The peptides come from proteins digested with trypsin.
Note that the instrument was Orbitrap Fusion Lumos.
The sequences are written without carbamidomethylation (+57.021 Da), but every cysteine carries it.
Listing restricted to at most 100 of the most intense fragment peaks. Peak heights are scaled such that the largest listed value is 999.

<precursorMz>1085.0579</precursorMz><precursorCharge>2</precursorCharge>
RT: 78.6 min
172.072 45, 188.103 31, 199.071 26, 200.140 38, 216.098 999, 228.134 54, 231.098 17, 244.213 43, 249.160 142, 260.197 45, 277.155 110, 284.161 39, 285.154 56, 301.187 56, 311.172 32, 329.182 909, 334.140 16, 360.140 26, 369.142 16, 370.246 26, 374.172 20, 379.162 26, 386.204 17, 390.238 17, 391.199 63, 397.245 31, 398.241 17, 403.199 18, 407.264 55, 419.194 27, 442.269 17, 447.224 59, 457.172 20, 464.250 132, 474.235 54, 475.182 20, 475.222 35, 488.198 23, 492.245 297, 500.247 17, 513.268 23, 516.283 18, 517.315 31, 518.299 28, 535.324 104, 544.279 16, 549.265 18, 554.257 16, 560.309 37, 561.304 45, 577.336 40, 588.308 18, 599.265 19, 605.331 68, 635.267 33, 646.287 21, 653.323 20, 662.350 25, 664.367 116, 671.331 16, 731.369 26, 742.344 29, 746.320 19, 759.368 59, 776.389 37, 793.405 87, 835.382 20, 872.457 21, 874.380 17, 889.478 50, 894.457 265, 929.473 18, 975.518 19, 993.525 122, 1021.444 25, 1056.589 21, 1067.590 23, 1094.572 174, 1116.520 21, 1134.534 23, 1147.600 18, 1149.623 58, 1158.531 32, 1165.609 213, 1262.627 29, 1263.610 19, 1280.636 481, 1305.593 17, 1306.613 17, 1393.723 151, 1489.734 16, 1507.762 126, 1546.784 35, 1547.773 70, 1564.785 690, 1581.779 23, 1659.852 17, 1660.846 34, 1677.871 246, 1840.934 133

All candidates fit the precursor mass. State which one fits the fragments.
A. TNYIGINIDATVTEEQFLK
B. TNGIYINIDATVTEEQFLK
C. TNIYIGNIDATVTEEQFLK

The answer is C.

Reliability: confident
Interpreted peaks: 260.197: y2, 407.264: y3, 535.324: y4, 664.367: y5, 793.405: y6, 894.457: y7, 993.525: y8, 1094.572: y9, 1165.609: y10, 1280.636: y11, 1393.723: y12, 1507.762: y13, 1564.785: y14, 1677.871: y15, 1840.934: y16, 216.098: b2, 329.182: b3, 492.245: b4, 605.331: b5, 662.350: b6, 776.389: b7, 889.478: b8, 390.238: y3-17, 517.315: y4-18, 518.299: y4-17, 975.518: y8-18, 1147.600: y10-18, 1262.627: y11-18, 1263.610: y11-17, 1546.784: y14-18, 1547.773: y14-17, 1659.852: y15-18, 1660.846: y15-17, 199.071: b2-17, 311.172: b3-18, 474.235: b4-18, 475.222: b4-17, 588.308: b5-17, 759.368: b7-17, 872.457: b8-17, 188.103: a2, 301.187: a3, 464.250: a4, 577.336: a5, 172.072: internal-GN, 200.140: internal-NI-28, 228.134: internal-NI, 231.098: internal-TE, 249.160: internal-IY-28, 277.155: internal-IY, 285.154: internal-IGN, 360.140: internal-TEE, 391.199: internal-NIY, 398.241: internal-IGNI, 488.198: internal-TEEQ